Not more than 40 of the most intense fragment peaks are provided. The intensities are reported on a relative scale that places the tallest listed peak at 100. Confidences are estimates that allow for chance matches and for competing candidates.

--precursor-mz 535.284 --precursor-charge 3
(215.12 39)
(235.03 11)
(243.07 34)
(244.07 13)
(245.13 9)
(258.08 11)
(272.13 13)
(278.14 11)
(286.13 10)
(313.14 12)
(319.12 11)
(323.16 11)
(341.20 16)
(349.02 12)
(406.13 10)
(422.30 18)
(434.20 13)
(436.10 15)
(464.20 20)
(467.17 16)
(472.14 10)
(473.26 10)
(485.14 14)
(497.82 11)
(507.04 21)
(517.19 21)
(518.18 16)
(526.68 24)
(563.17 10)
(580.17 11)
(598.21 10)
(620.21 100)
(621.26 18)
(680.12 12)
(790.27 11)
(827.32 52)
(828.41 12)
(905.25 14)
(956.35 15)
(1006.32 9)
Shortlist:
- AQLATITDGIGVDAMK	very strong
Mods: none
Calculated monoisotopic mass: 1602.8287 Da
Bonds covered: 11 of 15
From protein: Pyridoxine kinase (pdxK, P39610)
Taxon: Bacillus subtilis
Peaks accounted for: 243.07 (b5++) | 278.14 (y2+) | 313.14 (b3+) | 349.02 (y3+) | 436.10 (b9++) | 464.20 (y4+) | 467.17 (b5-H2O+) | 485.14 (b5+) | 563.17 (y5+) | 580.17 (b6-H2O+) | 598.21 (b6+) | 620.21 (y6+) | 621.26 (y6+ 13C) | 790.27 (y8+) | 905.25 (y9+) | 1006.32 (y10+)

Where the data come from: Sample from Bacillus subtilis subsp. subtilis NCIB 3610 = ATCC 6051 = DSM 10. The sample: strain: NCIB 3610; material: pellicle biofilm cells; time: 32 h. For digestion, trypsin was used. The data were collected using HCD fragmentation. Fragment m/z values are accurate only to about 0.5.